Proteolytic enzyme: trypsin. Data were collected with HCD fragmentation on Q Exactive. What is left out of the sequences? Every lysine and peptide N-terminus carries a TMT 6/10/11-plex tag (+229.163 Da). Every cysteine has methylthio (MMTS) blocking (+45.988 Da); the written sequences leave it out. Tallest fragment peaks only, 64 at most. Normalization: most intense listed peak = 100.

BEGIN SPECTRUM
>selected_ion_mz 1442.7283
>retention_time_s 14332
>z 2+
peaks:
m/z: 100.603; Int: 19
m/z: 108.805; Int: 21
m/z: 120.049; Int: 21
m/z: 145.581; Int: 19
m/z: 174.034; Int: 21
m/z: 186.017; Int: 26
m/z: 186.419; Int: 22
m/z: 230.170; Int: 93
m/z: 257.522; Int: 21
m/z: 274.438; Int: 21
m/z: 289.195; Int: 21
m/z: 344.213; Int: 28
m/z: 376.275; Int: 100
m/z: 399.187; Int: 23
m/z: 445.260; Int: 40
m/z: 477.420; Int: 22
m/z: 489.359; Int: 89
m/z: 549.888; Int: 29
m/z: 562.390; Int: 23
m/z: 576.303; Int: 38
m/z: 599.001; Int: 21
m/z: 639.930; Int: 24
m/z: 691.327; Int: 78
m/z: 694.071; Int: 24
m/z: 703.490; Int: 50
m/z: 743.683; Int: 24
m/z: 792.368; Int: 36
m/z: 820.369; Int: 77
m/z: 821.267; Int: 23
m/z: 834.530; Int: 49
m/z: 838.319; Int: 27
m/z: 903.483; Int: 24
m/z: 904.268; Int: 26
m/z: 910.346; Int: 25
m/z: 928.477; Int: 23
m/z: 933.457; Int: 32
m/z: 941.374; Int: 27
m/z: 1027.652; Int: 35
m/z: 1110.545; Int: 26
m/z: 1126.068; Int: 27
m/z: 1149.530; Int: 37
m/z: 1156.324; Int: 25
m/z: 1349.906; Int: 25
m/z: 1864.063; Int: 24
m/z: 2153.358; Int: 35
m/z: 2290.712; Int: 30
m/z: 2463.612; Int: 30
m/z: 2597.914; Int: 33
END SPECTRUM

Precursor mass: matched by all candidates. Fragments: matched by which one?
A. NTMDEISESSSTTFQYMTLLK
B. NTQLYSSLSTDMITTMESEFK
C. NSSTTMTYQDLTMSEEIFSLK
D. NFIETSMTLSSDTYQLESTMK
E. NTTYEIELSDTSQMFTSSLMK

A, namely NTMDEISESSSTTFQYMTLLK. Matched b and y ions stand at 11 for A, 3 for B, 3 for C, 2 for D and 3 for E.

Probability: 0.99
Peak identities: 230.170 is tag ion | 344.213 is b1 | 376.275 is y1 | 445.260 is b2 | 489.359 is y2 | 576.303 is b3 | 691.327 is b4 | 703.490 is y4 | 820.369 is b5 | 834.530 is y5 | 933.457 is b6 | 1149.530 is b8